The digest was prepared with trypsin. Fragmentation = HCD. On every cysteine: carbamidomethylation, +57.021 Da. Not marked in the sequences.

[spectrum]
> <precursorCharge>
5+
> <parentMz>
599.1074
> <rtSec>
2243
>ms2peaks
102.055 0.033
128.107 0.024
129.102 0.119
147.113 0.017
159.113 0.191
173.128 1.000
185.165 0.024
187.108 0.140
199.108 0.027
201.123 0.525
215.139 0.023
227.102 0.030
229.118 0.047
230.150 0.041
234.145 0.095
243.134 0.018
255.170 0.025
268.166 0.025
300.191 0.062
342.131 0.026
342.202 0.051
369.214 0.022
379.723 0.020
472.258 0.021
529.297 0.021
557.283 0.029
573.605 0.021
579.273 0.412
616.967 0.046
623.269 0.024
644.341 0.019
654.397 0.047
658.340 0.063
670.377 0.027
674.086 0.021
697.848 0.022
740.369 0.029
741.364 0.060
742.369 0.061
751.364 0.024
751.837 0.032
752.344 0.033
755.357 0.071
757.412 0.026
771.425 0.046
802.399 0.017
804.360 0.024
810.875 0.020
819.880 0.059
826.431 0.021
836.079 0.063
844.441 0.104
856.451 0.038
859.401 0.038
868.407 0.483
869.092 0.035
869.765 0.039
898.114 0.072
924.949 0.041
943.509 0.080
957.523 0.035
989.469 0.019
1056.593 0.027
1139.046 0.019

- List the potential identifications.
  SLVSVTKEGLELPEDEEEKKKMEESK 0.99

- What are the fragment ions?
  y1+ at 147.113, y2+ at 234.145, y5+ at 623.269, y6+ at 751.364, y11++ at 697.848, y12++ at 755.357, y13++ at 819.880, y14++ at 868.407, y14+++ at 579.273, y15++ at 924.949, y15+++ at 616.967, y16++ at 989.469, y19++ at 1139.046, y20+++ at 802.399, y21+++ at 836.079, y23+++ at 898.114, b2+ at 201.123, b3+ at 300.191, y1-H2O+ at 129.102, y13-H2O++ at 810.875, y14-H2O++ at 859.401, b4-H2O+ at 369.214, a2+ at 173.128, internal VS-CO at 159.113, internal VS at 187.108, internal PE-CO at 199.108, internal LE-CO at 215.139, internal PE at 227.102, internal TK at 230.150, internal LE at 243.134, internal PED at 342.131, Imm-E at 102.055

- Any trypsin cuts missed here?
  4 in total, after K7, K19, K20 and K21.

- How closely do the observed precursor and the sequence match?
  Using the theoretical m/z of 599.1074, one obtains an error of 0.0 ppm.